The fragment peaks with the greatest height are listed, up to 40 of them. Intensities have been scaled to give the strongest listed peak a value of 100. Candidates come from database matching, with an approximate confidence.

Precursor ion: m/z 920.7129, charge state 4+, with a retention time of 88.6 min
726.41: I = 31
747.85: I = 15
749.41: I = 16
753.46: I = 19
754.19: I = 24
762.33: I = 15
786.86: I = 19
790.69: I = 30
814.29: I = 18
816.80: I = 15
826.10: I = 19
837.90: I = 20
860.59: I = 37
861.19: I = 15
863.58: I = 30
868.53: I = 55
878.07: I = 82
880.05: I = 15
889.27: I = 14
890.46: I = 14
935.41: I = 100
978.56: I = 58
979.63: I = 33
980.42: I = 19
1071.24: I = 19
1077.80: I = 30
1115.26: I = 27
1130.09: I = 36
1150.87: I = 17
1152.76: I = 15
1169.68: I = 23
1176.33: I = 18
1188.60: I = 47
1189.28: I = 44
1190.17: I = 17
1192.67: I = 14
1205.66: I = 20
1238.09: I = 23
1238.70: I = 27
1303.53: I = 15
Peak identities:
ion	m/z
b14^2	726.41
b16^2	790.69
b24^3	826.10
b25^3	868.53
b27^3	935.41
y8	978.56
y8 isotope	979.63
y9	1077.80
y20^2 or b32^3	1115.26
b22-H2O^2	1130.09
y21^2	1150.87
y32^3	1152.76
b23^2	1188.60
y10	1205.66
b24^2	1238.09
ID: HSSLNAAHNTVTFAAGLHEC[Propionamide]GSVVQVTPDTLIYR (0.30)
Neutral mass: 3678.822 Da

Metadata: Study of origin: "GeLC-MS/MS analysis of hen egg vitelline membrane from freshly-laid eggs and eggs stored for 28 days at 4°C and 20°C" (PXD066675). This one is from Gallus gallus. The study asks how the proteome of the hen egg vitelline membrane changes during 28 days of egg storage at 4 °C and at 20 °C. Membranes from freshly laid eggs and from stored eggs were pooled (six pools of four eggs per condition) and analysed by label-free GeLC-MS/MS in technical triplicate. The proteins had been digested by trypsin. Data were collected on LTQ Orbitrap Velos. Fragment tolerance: 0.5 m/z.